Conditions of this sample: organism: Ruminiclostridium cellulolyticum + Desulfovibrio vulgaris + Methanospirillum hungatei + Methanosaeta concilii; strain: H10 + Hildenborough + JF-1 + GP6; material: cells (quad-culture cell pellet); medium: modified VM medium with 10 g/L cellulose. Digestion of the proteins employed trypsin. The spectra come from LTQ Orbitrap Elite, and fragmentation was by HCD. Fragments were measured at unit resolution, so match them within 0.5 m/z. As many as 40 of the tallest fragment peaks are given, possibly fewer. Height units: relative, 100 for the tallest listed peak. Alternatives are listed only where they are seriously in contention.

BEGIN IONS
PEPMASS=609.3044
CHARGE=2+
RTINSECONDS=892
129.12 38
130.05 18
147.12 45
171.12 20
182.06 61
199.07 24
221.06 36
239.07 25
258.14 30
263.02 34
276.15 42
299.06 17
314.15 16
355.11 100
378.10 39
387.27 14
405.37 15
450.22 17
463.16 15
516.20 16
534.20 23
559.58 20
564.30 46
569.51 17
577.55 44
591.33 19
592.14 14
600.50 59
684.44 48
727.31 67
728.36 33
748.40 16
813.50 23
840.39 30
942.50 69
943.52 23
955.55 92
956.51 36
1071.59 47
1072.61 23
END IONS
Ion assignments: 147.12 = y1 +K | 276.15 = y2 +E | 405.37 = y3 +E | 534.20 = y4 +E | 748.40 = y6 +VD | 355.11 = b3 +VRV | 569.51 = b5 +DV | 684.44 = b6 +D | 813.50 = b7 +E | 942.50 = b8 +E | 1071.59 = b9 +E | 129.12 = y1-H2O | 258.14 = y2-H2O | 387.27 = y3-H2O | 516.20 = y4-H2O | 239.07 = b2-NH3 | 600.50 = precursor-H2O++ | 943.52 = b8 13C | 1072.61 = b9 13C
Shortlist: {"VRVDVDEEEK": 0.99}
Formula: C50H84N14O21
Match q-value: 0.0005
Protein: Transcription termination/antitermination protein NusA (nusA, B8I6E4)
Position in protein: 293-302
Organism: Ruminiclostridium cellulolyticum
Peptide ends: one end was not made by the enzyme